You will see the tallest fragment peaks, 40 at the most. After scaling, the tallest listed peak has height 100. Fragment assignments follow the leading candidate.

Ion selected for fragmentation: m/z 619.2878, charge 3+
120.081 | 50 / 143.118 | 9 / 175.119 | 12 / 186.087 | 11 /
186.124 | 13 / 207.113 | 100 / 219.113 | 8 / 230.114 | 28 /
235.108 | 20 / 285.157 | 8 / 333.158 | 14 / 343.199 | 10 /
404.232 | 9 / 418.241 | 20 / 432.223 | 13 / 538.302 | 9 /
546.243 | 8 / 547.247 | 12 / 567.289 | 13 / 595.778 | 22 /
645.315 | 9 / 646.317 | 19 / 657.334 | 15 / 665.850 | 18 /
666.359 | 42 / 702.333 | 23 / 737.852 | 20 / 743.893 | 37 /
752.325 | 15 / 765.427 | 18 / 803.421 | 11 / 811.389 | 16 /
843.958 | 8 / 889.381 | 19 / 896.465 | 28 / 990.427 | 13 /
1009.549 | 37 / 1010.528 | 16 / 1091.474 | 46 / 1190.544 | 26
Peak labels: 120.08 imm. F | 175.12 y1 | 432.22 y4 | 547.25 y5 | 646.32 y6 | 702.33 y13-NH3²⁺
Best match: GGGTYADNVEFVVDDAAR, tentative, 60%
Neutral mass: 1854.842 Da
Probable second peptide in the scan: TQLMVVSFTGR, charge 2, m/z 619.83; its peaks: 230.11 b2 | 343.20 b3 | 567.29 y5 | 666.36 y6 | 765.43 y7 | 896.47 y8 | 1009.55 y9

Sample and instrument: Organism(s): Mycobacterium tuberculosis H37Rv. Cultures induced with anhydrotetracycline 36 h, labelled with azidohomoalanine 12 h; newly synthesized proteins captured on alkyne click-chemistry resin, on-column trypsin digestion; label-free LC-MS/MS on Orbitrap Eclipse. Enzyme used for proteolysis: trypsin. Acquisition was done on Orbitrap Eclipse.